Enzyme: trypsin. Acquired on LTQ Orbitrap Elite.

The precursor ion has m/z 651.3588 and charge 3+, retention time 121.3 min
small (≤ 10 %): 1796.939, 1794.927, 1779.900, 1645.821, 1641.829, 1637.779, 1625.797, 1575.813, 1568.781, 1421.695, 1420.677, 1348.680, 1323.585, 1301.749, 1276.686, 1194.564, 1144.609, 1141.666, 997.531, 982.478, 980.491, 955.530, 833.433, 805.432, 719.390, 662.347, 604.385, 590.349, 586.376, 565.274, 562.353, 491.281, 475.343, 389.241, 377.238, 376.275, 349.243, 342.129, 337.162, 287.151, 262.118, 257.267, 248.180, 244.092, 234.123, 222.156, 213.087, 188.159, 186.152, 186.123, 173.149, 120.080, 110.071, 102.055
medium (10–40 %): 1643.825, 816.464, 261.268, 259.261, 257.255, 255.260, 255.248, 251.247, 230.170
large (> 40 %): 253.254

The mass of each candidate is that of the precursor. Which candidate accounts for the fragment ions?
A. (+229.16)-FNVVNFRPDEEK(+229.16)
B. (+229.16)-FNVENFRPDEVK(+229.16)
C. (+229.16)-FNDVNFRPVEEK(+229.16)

B: (+229.16)-FNVENFRPDEVK(+229.16). b and y ions matched: 5 for A, 10 for B and 4 for C.

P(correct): 99%
Explained peaks: 376.275 is y(1); 475.343 is y(2); 604.385 is y(3); 816.464 is y(5); 377.238 is b(1); 491.281 is b(2); 590.349 is b(3); 719.390 is b(4); 833.433 is b(5); 1348.680 is b(9); 586.376 is y(3)-H2O; 955.530 is y(6)-NH3; 349.243 is a(1); 562.353 is a(3); 342.129 is internal PDE; 102.055 is imm. E; 120.080 is imm. F; 230.170 is tag ion